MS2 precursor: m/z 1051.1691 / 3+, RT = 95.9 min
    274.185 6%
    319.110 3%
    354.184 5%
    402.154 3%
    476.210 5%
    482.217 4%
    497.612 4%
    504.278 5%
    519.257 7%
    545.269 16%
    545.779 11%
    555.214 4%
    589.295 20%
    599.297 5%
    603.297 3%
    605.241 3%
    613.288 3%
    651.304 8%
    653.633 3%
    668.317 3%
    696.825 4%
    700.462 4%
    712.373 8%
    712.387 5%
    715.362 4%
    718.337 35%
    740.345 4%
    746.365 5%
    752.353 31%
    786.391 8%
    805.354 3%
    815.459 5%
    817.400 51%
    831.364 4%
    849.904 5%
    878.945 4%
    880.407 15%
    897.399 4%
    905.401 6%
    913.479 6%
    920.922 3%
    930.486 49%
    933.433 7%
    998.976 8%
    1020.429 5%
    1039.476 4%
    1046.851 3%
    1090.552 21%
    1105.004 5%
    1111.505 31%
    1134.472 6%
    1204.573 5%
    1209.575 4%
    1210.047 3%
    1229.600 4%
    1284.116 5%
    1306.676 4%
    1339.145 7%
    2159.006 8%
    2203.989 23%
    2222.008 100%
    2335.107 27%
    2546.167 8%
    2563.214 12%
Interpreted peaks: 2222.008 = y20 | 817.400 = b8 | 930.486 = b9 | 718.337 = b7 | 752.353 = y6 | 1111.505 = y20++ | 2335.107 = y21 | 2203.989 = y20-H2O | 1090.552 = y9 | 589.295 = b6 | 880.407 = y7 | 2563.214 = y23 | 545.779 = y9++ | 2546.167 = y23-NH3 | 2159.006 = b21 | 651.304 = y5 | 274.185 = y2 | 1204.573 = y10 | 476.210 = b5 | 504.278 = y4 | 740.345 = y13++ | 696.825 = y12++ | 897.399 = y16++ | 668.317 = y11++
Peptide call: AFADALEVIPM[Oxidation]ALAENSGMNPIQTM[Oxidation]TEVR - 0.50; else AFADALEVIPMALAENSGM[Oxidation]NPIQTM[Oxidation]TEVR - 0.45
Localization is not certain.
Protein's organism: Bos taurus

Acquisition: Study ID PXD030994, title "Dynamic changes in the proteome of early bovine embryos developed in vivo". The biological source of the sample is Bos taurus. Conditions of this sample: strain: Holstein (donor dams); material: pooled embryos; setting: developed in vivo; time: blastocyst. The enzyme used for digestion was trypsin. Note that the instrument was timsTOF Pro.